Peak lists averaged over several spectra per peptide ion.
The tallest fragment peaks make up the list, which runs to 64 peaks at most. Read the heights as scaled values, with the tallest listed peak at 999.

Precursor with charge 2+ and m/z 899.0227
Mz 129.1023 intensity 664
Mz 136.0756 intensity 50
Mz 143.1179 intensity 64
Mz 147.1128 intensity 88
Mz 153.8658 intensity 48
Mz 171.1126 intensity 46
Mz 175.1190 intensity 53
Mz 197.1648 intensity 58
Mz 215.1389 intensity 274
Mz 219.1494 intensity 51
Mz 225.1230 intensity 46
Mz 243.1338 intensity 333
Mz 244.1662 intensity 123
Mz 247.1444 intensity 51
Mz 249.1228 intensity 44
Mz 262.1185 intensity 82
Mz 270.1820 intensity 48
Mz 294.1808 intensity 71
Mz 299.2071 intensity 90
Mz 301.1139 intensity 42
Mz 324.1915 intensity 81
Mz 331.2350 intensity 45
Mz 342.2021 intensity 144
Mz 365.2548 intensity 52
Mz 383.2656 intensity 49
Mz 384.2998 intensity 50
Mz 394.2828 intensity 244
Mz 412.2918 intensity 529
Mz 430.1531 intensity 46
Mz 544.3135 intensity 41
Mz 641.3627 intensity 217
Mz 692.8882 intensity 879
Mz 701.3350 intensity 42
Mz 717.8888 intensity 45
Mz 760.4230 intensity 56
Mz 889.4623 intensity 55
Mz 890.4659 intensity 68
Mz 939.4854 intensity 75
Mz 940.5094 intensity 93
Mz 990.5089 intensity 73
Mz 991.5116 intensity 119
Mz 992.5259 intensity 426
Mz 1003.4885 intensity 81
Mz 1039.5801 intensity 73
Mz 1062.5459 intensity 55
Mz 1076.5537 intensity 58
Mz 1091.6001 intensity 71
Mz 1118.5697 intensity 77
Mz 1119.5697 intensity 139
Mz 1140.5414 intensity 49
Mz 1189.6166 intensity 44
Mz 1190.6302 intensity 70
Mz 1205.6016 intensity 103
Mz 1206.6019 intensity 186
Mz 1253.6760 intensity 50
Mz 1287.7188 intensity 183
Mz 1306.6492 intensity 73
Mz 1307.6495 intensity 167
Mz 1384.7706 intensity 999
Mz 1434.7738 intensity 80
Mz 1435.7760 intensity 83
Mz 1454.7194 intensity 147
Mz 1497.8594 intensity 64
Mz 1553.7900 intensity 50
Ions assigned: y1 +R = 175.1190, b2 +GI = 171.1126, b3 +K = 299.2071, b4 +L = 412.2918, b4-18 = 394.2828, b15-18 = 1434.7738, b15-17 = 1435.7760, b15-18(2+) = 717.8888, a2 = 143.1179, a4 = 384.2998
Candidates: {"GIKLPPVVPAGPN[+0.9840]NPLGR": "low, 45%", "ELVAKQPGM[+15.9949]VGVRLGVK": "very low, 20%", "GIKLPPVVPAGPNN[+0.9840]PLGR": "very low, 15%"}

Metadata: Sample from Escherichia coli. Ions fragmented via HCD.